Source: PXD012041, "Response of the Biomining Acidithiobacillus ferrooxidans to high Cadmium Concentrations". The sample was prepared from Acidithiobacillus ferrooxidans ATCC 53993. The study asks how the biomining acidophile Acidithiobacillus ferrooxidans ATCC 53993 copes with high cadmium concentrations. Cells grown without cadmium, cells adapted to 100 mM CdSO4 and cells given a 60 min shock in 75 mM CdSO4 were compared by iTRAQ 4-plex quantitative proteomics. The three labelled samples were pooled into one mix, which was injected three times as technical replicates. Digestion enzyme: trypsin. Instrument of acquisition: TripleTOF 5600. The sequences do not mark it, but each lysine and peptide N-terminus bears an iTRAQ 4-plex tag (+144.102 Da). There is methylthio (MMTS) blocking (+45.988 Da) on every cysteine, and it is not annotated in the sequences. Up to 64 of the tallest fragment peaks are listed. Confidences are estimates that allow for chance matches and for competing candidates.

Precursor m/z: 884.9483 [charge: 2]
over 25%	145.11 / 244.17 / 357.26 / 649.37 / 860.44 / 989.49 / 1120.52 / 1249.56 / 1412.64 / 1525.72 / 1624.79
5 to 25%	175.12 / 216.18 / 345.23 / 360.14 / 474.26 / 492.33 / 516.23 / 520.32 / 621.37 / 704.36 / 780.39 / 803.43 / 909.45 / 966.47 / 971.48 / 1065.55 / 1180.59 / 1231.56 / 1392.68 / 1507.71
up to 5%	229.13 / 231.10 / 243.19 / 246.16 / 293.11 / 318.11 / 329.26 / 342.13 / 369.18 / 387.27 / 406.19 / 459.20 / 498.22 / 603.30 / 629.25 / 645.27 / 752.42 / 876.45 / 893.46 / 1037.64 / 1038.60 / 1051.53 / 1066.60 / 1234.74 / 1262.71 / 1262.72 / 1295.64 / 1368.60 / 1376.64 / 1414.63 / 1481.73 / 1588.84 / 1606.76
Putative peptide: VLYEMEGVTEEVAR
Confidence: confident, 99%
Precursor mass error: -0.8 ppm | Cleavages seen: 13 of 13 | Protein: Large ribosomal subunit protein uL16 (rplP, B5ELY6)
Peak annotations: y_13 at 1525.72; y_12 at 1412.64; y_11 at 1249.56; y_10 at 1120.52; y_8 at 860.44; b_1 at 244.17; b_4 at 649.37; y_9 at 989.49; b_2 at 357.26; whole tag at 145.11; b_3 at 520.32; a_3 at 492.33; y_4 at 474.26; b_7 at 966.47; a_1 at 216.18; y_6 at 704.36; b_6 at 909.45; b_8 at 1065.55; y_11-H2O at 1231.56; y_3 at 345.23; y_1 at 175.12; y_7 at 803.43; int. TEE at 360.14; y_13-H2O at 1507.71; a_4 at 621.37; y_9-H2O at 971.48; y_2 at 246.16; int. TE at 231.10; y_5 at 603.30; a_2 at 329.26; int. YE at 293.11; y_2-NH3 at 229.13; int. TEE-H2O at 342.13; precursor-NH3²⁺ at 876.45; b_10 at 1295.64; int. MEG at 318.11